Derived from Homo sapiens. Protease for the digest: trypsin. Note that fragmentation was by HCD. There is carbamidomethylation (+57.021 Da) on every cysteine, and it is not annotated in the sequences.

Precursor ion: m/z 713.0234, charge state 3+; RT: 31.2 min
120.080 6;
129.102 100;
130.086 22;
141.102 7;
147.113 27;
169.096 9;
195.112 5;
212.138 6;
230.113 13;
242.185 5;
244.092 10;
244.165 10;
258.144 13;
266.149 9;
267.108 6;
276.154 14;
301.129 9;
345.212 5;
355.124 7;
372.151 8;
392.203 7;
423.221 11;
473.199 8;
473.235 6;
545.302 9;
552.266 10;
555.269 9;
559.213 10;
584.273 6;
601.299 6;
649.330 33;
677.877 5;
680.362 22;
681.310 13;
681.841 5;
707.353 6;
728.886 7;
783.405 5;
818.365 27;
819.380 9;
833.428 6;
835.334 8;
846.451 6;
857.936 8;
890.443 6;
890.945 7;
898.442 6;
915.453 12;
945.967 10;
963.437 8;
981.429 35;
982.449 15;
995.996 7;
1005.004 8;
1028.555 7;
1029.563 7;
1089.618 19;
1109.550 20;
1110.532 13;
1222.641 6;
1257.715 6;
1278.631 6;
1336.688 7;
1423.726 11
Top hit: KTQDQISNIKYHEEFEK
Estimated confidence: high
Mods: none
Chemical formula: C94H145N25O32
Calculated monoisotopic mass: 2136.0487 Da
Share of listed intensity explained: 57%
Cleavages seen: 12 of 16
Source protein: LIM and SH3 domain protein 1 (LASP1, Q14847)
Neutral mass: 2136.048 Da
Residues the ladder does not order: K1-Q3, I6-N8
Interpreted peaks:
- imm F, 120.080
- y1-H2O, 129.102
- y1-NH3, 130.086
- y1, 147.113
- b2-H2O, 212.138
- y2-H2O, 258.144
- y2, 276.154
- int. QDQ, 372.151
- b7-H2O²⁺, 392.203
- y3, 423.221
- int. TQDQ, 473.199
- b4, 473.235
- y4, 552.266
- y8²⁺, 555.269
- int. YHEE, 559.213
- b5-NH3, 584.273
- b5, 601.299
- y5, 681.310
- p-NH3³⁺, 707.353
- b12²⁺, 728.886
- b7-H2O, 783.405
- y6, 818.365
- b14²⁺, 857.936
- y14²⁺, 890.443
- y14²⁺ M+1, 890.945
- b8-NH3, 898.442
- b8, 915.453
- y7-H2O, 963.437
- y7, 981.429
- b16²⁺, 995.996
- b9, 1028.555
- b9 M+1, 1029.563